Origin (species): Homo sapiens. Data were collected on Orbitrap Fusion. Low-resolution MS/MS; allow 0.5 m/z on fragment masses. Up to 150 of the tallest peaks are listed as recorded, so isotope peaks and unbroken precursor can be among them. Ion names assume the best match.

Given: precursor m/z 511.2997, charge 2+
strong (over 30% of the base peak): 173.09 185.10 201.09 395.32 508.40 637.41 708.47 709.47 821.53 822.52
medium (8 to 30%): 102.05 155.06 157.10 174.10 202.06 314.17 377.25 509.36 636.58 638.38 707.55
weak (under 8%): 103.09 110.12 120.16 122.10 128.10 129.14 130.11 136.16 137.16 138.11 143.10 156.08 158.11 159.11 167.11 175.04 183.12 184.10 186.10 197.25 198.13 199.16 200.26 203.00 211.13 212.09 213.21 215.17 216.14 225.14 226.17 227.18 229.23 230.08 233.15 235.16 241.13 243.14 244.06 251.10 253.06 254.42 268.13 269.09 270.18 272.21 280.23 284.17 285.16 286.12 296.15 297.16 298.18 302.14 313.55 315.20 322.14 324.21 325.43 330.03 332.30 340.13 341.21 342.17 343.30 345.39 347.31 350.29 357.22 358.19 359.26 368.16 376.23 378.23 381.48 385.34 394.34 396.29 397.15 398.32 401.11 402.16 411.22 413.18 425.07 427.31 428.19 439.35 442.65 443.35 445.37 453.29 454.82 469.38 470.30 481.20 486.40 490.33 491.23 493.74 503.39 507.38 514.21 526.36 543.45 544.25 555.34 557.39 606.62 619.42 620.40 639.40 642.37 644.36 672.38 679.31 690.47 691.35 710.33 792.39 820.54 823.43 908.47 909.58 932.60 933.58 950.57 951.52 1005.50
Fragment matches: 185.10 y1+, 298.18 y2+, 395.32 y3+, 508.40 y4+, 637.41 y5+, 708.47 y6+, 821.53 y7+, 950.57 y8+, 201.09 b2+, 314.17 b3+, 385.34 b4+, 167.11 y1-H2O+, 280.23 y2-H2O+, 377.25 y3-H2O+, 490.33 y4-H2O+, 619.42 y5-H2O+, 690.47 y6-H2O+, 932.60 y8-H2O+, 183.12 b2-H2O+, 296.15 b3-H2O+, 173.09 a2+, 286.12 a3+, 357.22 a4+, 396.29 y3+ 13C, 491.23 y4-H2O+ 13C, 509.36 y4+ 13C, 638.38 y5+ 13C, 709.47 y6+ 13C, 822.52 y7+ 13C, 951.52 y8+ 13C
Top hit: AELAELPLR(+10.01) - high
Molecular formula: C39[13C]6H78N8[15N]4O14 | Calculated monoisotopic mass: 1020.5843 Da | Share of listed intensity explained: 70% | Cleavages seen: 8 of 8 | Protein match: Vacuolar protein sorting-associated protein 35 (VPS35, Q96QK1) | Position in protein: 574-582 | Organism: Homo sapiens | Observed mass: 1020.585 Da | Order not shown by the fragments: none